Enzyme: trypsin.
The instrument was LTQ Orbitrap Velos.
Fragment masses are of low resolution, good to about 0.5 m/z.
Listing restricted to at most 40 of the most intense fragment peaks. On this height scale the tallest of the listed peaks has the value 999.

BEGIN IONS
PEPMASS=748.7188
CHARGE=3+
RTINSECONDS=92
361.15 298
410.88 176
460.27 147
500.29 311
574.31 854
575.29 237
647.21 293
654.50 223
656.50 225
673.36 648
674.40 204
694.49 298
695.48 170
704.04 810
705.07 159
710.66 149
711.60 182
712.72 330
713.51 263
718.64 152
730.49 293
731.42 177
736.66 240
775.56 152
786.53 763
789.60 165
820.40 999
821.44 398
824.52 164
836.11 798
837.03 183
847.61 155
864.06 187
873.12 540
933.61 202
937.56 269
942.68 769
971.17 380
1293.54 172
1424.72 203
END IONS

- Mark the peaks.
  361.15 = y3+; 460.27 = y4+; 574.31 = y5+; 673.36 = y6+; 820.40 = y7+; 410.88 = y7++; 933.61 = y8+; 654.50 = y12++; 873.12 = y16++; 500.29 = b5+; 937.56 = b9+; 656.50 = b13++; 1424.72 = b14+; 712.72 = b14++; 786.53 = b15++; 836.11 = b16++; 942.68 = b18++; 971.17 = b19++; 864.06 = y16-H2O++; 704.04 = b14-H2O++; 824.52 = b8+ or y15++; 575.29 = y5+ M+1; 674.40 = y6+ M+1; 821.44 = y7+ M+1

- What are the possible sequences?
  LSGLEPLNIGDDSLFVNVGER (confidence 99%)

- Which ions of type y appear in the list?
  y3, y4, y5, y6, y7, y8, y12 and y16.

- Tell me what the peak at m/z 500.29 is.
  m/z 500.29 represents b5+, namely the first 5 residues (LSGLE), charge 1+.

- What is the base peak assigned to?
  The m/z 820.40 peak is y7+, meaning the last 7 residues (FVNVGER), charge 1+.

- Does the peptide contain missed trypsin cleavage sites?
  No, none.